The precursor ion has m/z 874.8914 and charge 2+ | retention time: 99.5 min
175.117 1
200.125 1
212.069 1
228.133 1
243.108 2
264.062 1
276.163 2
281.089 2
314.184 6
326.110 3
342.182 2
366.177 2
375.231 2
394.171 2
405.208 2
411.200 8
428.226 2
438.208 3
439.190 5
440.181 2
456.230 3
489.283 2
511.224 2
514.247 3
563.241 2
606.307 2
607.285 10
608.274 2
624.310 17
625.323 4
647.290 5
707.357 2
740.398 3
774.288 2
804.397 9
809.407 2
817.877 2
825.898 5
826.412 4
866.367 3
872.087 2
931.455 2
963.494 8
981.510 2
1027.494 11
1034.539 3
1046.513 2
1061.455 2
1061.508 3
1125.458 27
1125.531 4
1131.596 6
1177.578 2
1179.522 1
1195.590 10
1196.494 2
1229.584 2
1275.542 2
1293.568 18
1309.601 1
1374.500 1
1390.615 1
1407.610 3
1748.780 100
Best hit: GGGGINPAPGS[+79.9663]PM[+15.9949]ANVTR
Conf.: high
Also possible: nothing close
Precursor error: -1.7 ppm; Residues the ladder does not order: G3-I5, P9-S11, M13-A14
Interpreted peaks: [(175.117, "y1"), (228.133, "int. IN"), (276.163, "y2"), (314.184, "a5"), (342.182, "b5"), (375.231, "y3"), (438.208, "b6-H2O"), (439.190, "b6-NH3"), (489.283, "y4"), (514.247, "y10-H3PO4++"), (563.241, "y10++"), (606.307, "b8-H2O"), (607.285, "b8-NH3"), (624.310, "b8"), (647.290, "y12++"), (707.357, "y6"), (804.397, "y7"), (817.877, "y16++"), (825.898, "precursor-H3PO4++"), (866.367, "precursor-NH3++"), (1027.494, "y10-H3PO4"), (1125.458, "y10"), (1195.590, "y12-H3PO4"), (1196.494, "y11"), (1275.542, "y12-H2O"), (1293.568, "y12"), (1407.610, "y13"), (1748.780, "precursor")]

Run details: Sample conditions: organism: Physcomitrella patens. Protein digestion was performed with trypsin. The instrument in this experiment was TripleTOF 5600.